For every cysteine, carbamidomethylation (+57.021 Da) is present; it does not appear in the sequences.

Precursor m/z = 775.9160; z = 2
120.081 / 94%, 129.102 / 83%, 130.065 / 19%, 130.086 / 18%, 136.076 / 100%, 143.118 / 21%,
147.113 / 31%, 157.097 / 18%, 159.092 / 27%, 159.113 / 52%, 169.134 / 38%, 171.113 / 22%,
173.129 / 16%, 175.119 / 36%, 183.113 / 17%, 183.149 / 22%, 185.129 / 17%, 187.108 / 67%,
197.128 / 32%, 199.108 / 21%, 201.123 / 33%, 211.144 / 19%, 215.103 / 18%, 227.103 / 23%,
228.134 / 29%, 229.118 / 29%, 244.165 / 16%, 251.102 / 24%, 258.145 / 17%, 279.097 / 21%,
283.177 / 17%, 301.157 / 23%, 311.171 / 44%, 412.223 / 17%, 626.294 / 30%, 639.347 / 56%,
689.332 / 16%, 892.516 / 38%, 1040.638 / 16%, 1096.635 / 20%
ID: SVNMNLGYILAVEK
Confidence in the match: low, 60%
Close rivals: none
Neutral mass: 1549.817 Da
Fragment ions: {"147.113": "y1", "892.516": "y8", "187.108": "b2", "129.102": "y1-H2O", "130.086": "y1-NH3", "258.145": "y2-H2O", "159.113": "a2", "136.076": "imm Y"}

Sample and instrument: Experimental condition: organism: Metallosphaera javensis; material: whole cells; treatment: none (host monoculture). Protein digestion was performed with trypsin. Fragmentation by HCD; spectra measured on Orbitrap Exploris 480.